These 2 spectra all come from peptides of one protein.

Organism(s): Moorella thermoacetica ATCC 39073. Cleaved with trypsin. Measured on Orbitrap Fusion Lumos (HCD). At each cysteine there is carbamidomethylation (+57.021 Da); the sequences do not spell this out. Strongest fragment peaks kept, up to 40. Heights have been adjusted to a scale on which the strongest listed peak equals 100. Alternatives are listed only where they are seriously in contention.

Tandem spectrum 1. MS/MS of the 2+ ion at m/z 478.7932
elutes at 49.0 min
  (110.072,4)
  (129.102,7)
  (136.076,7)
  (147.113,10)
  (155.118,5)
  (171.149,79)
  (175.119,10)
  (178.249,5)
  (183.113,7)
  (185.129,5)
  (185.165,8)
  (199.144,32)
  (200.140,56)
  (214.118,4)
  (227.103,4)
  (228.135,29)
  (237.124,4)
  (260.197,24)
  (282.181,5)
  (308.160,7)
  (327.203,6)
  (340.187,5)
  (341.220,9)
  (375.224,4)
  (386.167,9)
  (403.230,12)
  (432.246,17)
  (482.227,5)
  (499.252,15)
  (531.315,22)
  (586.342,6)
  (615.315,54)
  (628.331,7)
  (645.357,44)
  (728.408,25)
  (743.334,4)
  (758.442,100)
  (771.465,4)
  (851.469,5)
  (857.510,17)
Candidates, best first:
1. VVINVGDIK	0.99
Fragment matches:
m/z 758.442: y7
m/z 171.149: a2
m/z 200.140: IN-CO internal
m/z 645.357: y6
m/z 199.144: b2
m/z 228.135: IN internal
m/z 260.197: y2
m/z 531.315: y5
m/z 432.246: y4
m/z 857.510: y8
m/z 147.113: y1
m/z 386.167: NVGD internal
m/z 129.102: y1-H2O
m/z 628.331: y6-NH3
m/z 327.203: VIN internal
m/z 214.118: NV internal
m/z 375.224: y3

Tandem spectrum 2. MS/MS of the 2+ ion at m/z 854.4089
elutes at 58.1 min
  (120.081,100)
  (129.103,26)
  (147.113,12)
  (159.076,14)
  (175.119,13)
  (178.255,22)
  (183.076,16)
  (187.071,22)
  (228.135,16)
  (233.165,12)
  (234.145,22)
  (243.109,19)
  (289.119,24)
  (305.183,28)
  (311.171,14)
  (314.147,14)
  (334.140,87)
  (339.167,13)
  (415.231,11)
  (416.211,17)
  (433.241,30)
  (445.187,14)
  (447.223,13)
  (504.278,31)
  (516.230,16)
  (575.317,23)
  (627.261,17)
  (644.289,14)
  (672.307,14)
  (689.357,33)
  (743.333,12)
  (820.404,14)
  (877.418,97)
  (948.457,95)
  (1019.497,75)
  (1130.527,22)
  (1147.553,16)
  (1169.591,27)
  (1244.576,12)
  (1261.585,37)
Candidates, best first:
1. DAFLNQAAGMNAAQASK	0.99
Fragment matches:
m/z 120.081: Imm-F
m/z 877.418: y9
m/z 948.457: y10
m/z 334.140: b3
m/z 1019.497: y11
m/z 1261.585: y13
m/z 689.357: y7
m/z 504.278: y5
m/z 433.241: y4
m/z 305.183: y3
m/z 129.103: y1-H2O
m/z 575.317: y6
m/z 1130.527: y12-NH3
m/z 187.071: b2
m/z 234.145: y2
m/z 243.109: NQ internal
m/z 416.211: y4-NH3
m/z 228.135: LN internal
m/z 1147.553: y12
m/z 159.076: a2
m/z 314.147: NQA internal
m/z 820.404: y8
m/z 447.223: b4
m/z 147.113: y1
m/z 1244.576: y13-NH3
m/z 743.333: b7-NH3
m/z 415.231: y4-H2O

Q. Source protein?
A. Uncharacterized protein (Moth_0321, Q2RLN4).

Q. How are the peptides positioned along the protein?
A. VVINVGDIK (145-153), DAFLNQAAGMNAAQASK (172-188).

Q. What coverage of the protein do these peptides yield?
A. The peptides cover 26 of the 681 residues, i.e. 4%.